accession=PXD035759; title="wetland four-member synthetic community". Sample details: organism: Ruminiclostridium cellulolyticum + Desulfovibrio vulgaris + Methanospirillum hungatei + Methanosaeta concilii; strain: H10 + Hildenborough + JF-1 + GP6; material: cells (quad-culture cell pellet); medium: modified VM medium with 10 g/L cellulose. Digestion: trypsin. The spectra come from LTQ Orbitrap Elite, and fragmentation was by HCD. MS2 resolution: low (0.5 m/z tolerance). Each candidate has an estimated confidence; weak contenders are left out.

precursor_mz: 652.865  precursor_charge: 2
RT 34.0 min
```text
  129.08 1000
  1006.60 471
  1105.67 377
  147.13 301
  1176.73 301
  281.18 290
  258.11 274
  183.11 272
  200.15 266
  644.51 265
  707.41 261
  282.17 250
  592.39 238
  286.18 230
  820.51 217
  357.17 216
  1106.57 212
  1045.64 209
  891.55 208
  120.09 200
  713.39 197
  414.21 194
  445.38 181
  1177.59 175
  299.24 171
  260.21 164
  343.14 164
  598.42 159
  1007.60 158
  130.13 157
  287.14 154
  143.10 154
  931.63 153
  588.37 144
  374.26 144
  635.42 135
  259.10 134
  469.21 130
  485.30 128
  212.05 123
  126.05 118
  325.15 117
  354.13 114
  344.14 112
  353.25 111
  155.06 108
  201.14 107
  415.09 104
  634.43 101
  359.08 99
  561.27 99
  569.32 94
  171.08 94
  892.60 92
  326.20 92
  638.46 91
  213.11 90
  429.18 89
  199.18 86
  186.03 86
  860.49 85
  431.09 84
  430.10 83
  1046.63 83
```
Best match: KAVDAIDFANLK
Probability correct: 99%
Formula: C59H97N15O18
Theoretical neutral mass: 1303.7136 Da
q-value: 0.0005
Precursor neutral mass: 1303.715 Da
Termini: one end was not made by the enzyme
Peak assignments:
| m/z | ion |
|---|---|
| 129.08 | y1-H2O |
| 1006.60 | y9 |
| 1105.67 | y10 |
| 147.13 | y1 |
| 1176.73 | y11 |
| 281.18 | b3-H2O |
| 183.11 | b2-NH3 |
| 200.15 | b2 |
| 707.41 | y6 |
| 592.39 | y5 |
| 820.51 | y7 |
| 1106.57 | y10 M+1 |
| 1045.64 | b10 |
| 891.55 | y8 |
| 120.09 | imm F |
| 713.39 | b7 |
| 414.21 | b4 |
| 445.38 | y4 |
| 1177.59 | y11 M+1 |
| 299.24 | b3 |
| 260.21 | y2 |
| 598.42 | b6 |
| 1007.60 | y9 M+1 |
| 931.63 | b9 |
| 374.26 | y3 |
| 485.30 | b5 |
| 892.60 | y8 M+1 |
| 860.49 | b8 |
| 1046.63 | b10 M+1 |